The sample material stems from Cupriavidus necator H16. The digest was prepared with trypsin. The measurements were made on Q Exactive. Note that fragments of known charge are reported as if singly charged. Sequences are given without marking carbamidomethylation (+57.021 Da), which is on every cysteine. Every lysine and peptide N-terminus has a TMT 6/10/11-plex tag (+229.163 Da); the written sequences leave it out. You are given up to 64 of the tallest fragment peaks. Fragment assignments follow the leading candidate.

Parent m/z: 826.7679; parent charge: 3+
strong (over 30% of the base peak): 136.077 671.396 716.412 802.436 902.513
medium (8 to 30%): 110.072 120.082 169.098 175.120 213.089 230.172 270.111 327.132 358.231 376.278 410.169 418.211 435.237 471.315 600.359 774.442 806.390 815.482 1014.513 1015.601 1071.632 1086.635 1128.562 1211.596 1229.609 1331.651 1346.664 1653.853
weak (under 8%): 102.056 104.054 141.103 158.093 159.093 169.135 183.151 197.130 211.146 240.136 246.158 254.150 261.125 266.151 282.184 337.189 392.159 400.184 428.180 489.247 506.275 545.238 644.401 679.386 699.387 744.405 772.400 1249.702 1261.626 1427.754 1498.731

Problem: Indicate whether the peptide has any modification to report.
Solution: No, nothing to report.

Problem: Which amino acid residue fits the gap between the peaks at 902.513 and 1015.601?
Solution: The gap comes to 113.088. The residue that fits is leucine or isoleucine (L/I), residue mass 113.084.

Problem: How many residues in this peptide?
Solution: The peptide has 21 residues.

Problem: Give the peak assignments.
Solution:
ion	m/z
imm. E	102.056
imm. M	104.054
imm. Y	136.077
internal-AP-CO	141.103
y1-NH3	158.093
internal-AP	169.098
internal-VP-CO	169.135
y1	175.120
internal-PL-CO	183.151
internal-VP	197.130
internal-PL	211.146
internal-PD	213.089
intact tag	230.172
internal-PY	261.125
internal-PDG	270.111
internal-PLA	282.184
internal-PDGG	327.132
b1	358.231
y3-NH3	418.211
internal-PDGGT	428.180
y3	435.237
b2	471.315
y4-NH3	489.247
y4	506.275
b3	600.359
b4	671.396
y6-NH3	699.387
y6	716.412
a5	774.442
b5	802.436
y7	815.482
y8	902.513
b7	1014.513
y9	1015.601
y10	1086.635
b9	1128.562
b10-H2O	1211.596
b10	1229.609
y11	1249.702

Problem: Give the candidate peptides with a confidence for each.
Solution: QLEAMPDGGTYAISVPLAPYR (99%)